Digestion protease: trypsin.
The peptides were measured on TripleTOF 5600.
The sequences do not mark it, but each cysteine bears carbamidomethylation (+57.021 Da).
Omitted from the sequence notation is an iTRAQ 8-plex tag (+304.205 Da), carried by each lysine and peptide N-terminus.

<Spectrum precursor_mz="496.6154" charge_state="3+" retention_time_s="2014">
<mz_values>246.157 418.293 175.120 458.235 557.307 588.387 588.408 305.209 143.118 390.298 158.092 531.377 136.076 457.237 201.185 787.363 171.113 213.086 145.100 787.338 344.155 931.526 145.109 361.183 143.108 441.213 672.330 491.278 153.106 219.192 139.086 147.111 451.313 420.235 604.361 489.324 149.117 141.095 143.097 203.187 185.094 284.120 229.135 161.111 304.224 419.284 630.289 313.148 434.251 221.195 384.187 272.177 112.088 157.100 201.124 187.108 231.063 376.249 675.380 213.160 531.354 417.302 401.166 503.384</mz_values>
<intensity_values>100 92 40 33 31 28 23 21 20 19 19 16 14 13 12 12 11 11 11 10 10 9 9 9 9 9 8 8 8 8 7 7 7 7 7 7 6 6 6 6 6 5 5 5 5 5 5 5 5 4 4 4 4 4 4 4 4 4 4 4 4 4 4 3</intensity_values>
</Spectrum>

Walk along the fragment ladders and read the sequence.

Taking the precursor at m/z 496.6154 with its charge of 3+, we get a neutral mass of 1486.824 Da.

y series (read from the C-terminus; start 19.018, water plus a proton):
y1 175.120: +156.102 = R
y2 246.157: +71.037 = A
y3 361.183: +115.026 = D
y4 458.235: +97.052 = P
y5 557.307: +99.072 = V
y6 672.330: +115.023 = D
y7 787.363: +115.033 = D
MH+ minus the last y ion: 700.47 = residues not identified by this step

The b-ion series, read from the N-terminus, with a start of 1.007 (one proton):
b1 418.293: +417.286 = L/I with the terminal +304.21
b2 531.377: +113.084 = L/I
b3 588.408: +57.031 = G
b 931.526: +343.118 = residues not identified by this step

Joining the ladders at b 588.408 and y 787.363: 113.07 = L/I

The peptide matched here is LIGIDDVPDAR; its mass is calculated as 1486.830 Da. Telling L from I takes more than these masses.

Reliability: 99%
Ion assignments: imm. R-NH3 at 112.088, internal-IG-CO at 143.118, y1-NH3 at 158.092, internal-IG at 171.113, y1 at 175.120, internal-PD-CO at 185.094, internal-PD at 213.086, internal-DD at 231.063, y2 at 246.157, y3-NH3 at 344.155, y3 at 361.183, a1 at 390.298, internal-GIDD at 401.166, b1 at 418.293, y4-NH3 at 441.213, y4 at 458.235, a2 at 503.384, b2 at 531.377, y5 at 557.307, b3 at 588.408, y6 at 672.330, y7 at 787.363, b6 at 931.526